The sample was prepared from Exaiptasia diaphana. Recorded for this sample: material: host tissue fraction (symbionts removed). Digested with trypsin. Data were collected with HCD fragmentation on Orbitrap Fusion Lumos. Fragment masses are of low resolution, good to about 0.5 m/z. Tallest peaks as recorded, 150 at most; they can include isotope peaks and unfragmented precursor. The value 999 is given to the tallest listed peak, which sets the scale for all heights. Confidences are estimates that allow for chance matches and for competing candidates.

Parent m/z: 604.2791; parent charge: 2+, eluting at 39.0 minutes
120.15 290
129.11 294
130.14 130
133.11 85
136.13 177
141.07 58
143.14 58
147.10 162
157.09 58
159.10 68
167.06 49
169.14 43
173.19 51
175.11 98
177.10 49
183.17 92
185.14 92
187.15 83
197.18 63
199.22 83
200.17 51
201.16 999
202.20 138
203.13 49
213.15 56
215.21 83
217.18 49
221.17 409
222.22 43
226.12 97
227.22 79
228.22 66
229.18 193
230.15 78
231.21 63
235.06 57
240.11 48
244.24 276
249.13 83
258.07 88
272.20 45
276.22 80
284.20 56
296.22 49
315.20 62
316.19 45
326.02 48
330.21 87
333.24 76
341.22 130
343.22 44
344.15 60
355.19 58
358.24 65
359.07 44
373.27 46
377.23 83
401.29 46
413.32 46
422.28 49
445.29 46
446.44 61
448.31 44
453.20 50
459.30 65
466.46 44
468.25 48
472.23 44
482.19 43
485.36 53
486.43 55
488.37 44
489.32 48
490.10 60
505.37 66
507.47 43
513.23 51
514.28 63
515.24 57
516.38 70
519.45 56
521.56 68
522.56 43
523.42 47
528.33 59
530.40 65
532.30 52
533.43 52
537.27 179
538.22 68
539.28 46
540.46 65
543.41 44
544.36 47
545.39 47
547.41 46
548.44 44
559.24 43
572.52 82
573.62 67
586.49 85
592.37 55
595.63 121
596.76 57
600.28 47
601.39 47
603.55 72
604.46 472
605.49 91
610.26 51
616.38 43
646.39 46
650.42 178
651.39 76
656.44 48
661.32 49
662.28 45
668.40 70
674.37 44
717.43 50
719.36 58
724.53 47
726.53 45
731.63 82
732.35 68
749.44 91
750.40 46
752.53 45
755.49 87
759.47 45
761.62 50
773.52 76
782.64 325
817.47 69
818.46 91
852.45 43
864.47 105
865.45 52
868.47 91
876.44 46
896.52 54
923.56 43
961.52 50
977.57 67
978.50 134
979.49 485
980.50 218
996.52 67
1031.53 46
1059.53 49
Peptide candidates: {"DIDDVIC(+57.02)TEK": "firm"}
Formula: C49H82N12O21S
Theoretical neutral mass: 1206.5438 Da
Mass error: -0.1 ppm
Matched intensity: 27%
Backbone bonds with an ion: 8 of 9
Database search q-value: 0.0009
Taxon: Exaiptasia diaphana
Order not fixed by the main ion series: D1-I2
Identified fragments: 129.11 [y1-H2O], 147.10 [y1], 201.16 [a2], 229.18 [b2], 276.22 [y2], 344.15 [b3], 377.23 [y3], 459.30 [b4], 537.27 [y4], 538.22 [y4 isotope], 650.42 [y5], 651.39 [y5 isotope], 749.44 [y6], 750.40 [y6 isotope], 864.47 [y7], 865.45 [y7 isotope], 961.52 [y8-H2O], 979.49 [y8], 980.50 [y8 isotope]